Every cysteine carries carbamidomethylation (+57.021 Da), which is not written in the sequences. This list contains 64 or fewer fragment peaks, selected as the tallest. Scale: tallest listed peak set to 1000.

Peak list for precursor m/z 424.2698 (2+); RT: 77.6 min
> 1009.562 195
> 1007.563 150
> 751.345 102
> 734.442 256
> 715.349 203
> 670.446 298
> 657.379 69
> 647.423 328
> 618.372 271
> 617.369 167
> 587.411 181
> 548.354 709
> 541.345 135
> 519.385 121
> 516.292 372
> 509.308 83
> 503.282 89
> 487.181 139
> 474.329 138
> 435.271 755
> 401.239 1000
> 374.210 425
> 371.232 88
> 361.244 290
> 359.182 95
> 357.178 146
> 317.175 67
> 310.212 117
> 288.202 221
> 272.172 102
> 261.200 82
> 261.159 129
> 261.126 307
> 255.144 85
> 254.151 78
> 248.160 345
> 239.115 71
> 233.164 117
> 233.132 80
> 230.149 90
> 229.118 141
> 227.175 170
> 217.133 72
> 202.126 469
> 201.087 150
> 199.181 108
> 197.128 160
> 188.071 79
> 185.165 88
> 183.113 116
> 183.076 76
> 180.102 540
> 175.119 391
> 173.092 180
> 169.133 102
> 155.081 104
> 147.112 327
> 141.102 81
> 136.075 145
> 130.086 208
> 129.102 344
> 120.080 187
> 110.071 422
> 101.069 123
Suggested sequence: IM[Oxidation]LLLTK
Posterior probability: 0.99
Runners-up: none
Mods: oxidation on M2
Theoretical neutral mass: 846.5249 Da
Mass error: +0.2 ppm
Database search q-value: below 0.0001
Measured neutral mass: 846.525 Da
Stretches of unproven order: none
Peak assignments:
374.210  b3
248.160  y2
129.102  y1-H2O
147.112  y1
261.126  b2
670.446  y6-CH4SO
361.244  y3
734.442  y6
130.086  y1-NH3
587.411  y5
197.128  b2-CH4SO
474.329  y4
310.212  b3-CH4SO
230.149  y2-H2O
233.132  a2

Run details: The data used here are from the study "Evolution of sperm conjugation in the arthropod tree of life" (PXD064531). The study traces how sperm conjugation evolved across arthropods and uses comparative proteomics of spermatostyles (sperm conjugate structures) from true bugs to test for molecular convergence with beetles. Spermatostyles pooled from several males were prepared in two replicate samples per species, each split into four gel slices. Recorded for this sample: organism: Cuerna striata; material: spermatostyles (pooled from several males); extract: SDS-PAGE gel slice, in-gel tryptic digest; fraction: gel slice 2. Protease used: trypsin. Instrument of acquisition: Orbitrap Fusion Lumos.